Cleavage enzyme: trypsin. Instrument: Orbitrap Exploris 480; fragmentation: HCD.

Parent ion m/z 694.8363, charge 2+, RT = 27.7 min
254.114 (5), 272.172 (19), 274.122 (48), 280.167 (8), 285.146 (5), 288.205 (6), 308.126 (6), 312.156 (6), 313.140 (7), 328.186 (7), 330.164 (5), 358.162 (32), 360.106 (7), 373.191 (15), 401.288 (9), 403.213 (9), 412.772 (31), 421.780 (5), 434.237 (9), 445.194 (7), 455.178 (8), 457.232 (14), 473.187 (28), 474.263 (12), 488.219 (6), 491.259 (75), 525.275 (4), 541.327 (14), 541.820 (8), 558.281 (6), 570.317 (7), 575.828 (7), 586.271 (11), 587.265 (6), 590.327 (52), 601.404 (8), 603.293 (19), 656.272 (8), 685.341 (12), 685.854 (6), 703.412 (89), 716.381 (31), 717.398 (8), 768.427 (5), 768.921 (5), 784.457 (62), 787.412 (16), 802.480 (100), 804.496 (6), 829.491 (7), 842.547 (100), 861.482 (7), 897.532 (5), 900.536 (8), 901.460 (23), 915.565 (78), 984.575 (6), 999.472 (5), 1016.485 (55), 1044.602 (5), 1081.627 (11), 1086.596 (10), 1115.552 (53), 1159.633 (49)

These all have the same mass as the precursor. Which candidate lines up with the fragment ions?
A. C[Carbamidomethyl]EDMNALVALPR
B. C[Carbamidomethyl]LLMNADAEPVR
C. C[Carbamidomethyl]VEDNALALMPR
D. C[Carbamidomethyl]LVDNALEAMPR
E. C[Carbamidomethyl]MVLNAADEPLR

D, sequence C[Carbamidomethyl]LVDNALEAMPR.

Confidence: 99%
Peak identities: 1016.485 y_9, 1115.552 y_10, 274.122 b_2, 716.381 y_6, 901.460 y_8, 272.172 y_2, 603.293 y_5, 787.412 y_7, 373.191 b_3, 586.271 y_5-NH3, 403.213 y_3, 656.272 b_6-NH3, 328.186 int(LVD), 558.281 y_10(2+), 488.219 b_4